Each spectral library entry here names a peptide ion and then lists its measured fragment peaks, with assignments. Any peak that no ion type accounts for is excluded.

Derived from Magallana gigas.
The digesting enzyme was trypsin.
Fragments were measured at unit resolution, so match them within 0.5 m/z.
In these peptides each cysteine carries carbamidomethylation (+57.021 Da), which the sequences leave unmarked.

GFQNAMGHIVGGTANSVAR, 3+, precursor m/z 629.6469
478.9 | 25 b9(2+)
518.3 | 13 b5
528.4 | 100 b10(2+)
546.3 | 23 y5
556.8 | 33 b11(2+)
585.6 | 19 b12(2+)
617.4 | 44 y6
620.2 | 61 y13(2+)
671.3 | 11 b14(2+)
718.4 | 11 y7
728.5 | 10 b15(2+)
775.4 | 12 y8
778.0 | 19 y16(2+)
821.6 | 11 b17(2+)
832.5 | 56 y9
833.5 | 28 y9+i
842.0 | 14 y17(2+)
956.4 | 15 b9
Estimated confidence: near certain

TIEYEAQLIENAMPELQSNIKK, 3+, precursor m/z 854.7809
344.3 | 4 b3
687.0 | 4 y12(2+)
751.6 | 9 y13(2+)
783.7 | 9 y20(3+)
808.1 | 20 y14(2+)
864.7 | 3 y15(2+)
928.6 | 14 y16(2+)
964.2 | 21 y17(2+)
1028.8 | 20 y18(2+)
1056.5 | 3 y9
1110.3 | 45 y19(2+)
1174.8 | 100 y20(2+)
1208.7 | 3 b21(2+)
Estimated confidence: very likely

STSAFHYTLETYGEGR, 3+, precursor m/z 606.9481
418.2 | 41 y4
569.1 | 10 b10(2+)
581.3 | 15 y5
582.4 | 4 y5+i
594.9 | 100 y10(2+)
682.3 | 15 y6
692.5 | 38 b12-H2O(2+)
701.5 | 28 b12(2+)
730.0 | 5 b13(2+)
772.6 | 8 y13(2+)
793.4 | 4 y7-H2O
794.5 | 31 b14(2+) or b7
807.0 | 30 y14-H2O(2+)
811.3 | 6 y7
815.7 | 36 y14(2+)
Estimated confidence: near certain